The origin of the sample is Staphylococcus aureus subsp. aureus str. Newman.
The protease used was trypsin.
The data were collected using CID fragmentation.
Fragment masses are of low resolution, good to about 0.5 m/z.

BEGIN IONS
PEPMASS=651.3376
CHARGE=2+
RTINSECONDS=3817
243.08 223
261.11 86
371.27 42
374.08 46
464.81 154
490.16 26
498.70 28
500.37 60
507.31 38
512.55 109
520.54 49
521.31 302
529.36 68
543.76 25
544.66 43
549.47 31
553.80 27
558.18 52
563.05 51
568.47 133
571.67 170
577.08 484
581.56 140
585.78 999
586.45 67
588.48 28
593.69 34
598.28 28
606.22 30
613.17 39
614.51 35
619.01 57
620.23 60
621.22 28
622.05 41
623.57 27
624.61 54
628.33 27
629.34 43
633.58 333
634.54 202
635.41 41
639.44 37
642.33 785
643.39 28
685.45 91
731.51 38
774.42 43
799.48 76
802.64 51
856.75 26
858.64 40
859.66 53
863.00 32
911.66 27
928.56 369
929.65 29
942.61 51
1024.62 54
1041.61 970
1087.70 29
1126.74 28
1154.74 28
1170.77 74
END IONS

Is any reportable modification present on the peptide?
No, there is none to report.

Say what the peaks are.
261.11 → y2
371.27 → b3
464.81 → b8^2+
500.37 → b4
512.55 → b9-18^2+
521.31 → b9^2+
585.78 → b10^2+
642.33 → p-18^2+
685.45 → b6
731.51 → y6
799.48 → b7
928.56 → b8
929.65 → b8 M+1
1024.62 → b9-17
1041.61 → b9
1170.77 → b10

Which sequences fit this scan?
RITEANNEIEL (confidence 99%)

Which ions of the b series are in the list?
b3, b4, b6, b7, b8, b9 and b10.

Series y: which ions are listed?
y2 and y6.